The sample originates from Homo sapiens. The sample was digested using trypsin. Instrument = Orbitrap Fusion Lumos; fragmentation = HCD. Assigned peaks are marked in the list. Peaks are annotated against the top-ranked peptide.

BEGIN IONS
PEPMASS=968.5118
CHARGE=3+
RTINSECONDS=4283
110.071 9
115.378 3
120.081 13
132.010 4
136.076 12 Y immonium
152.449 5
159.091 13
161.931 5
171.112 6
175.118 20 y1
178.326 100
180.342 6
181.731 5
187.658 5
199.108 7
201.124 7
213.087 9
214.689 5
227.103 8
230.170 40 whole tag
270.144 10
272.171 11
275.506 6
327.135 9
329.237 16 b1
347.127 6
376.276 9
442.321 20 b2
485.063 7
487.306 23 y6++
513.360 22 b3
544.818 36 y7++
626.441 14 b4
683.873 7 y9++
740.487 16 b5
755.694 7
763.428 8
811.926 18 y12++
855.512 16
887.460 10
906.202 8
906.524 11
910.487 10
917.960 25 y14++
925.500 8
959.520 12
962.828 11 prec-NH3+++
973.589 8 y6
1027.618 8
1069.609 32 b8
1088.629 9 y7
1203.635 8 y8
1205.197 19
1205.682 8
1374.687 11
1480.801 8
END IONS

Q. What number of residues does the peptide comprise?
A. 22 residues in total.

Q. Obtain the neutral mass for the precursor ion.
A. (m/z − 1.00728) × 3 = 2902.514 Da.

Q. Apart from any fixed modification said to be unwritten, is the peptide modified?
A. Reportable modification: yes; a TMT 6/10/11-plex tag on the N-terminus, deamidation on N15 and a TMT 6/10/11-plex tag on K21.

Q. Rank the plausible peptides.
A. {"(tmt)-VIAINVDDPDAANYN(deam)DINDVK(tmt)R": "fairly confident", "(tmt)-VIAINVDDPDAAN(deam)YNDINDVK(tmt)R": "doubtful"}

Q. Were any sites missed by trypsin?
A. 1 missed: after K21.

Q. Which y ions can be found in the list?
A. y1, y6, y7, y8, y9, y12 and y14.

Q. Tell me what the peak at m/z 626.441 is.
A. The peak at m/z 626.441 is assigned to b4, which represents the first 4 residues (VIAI), charge 1+.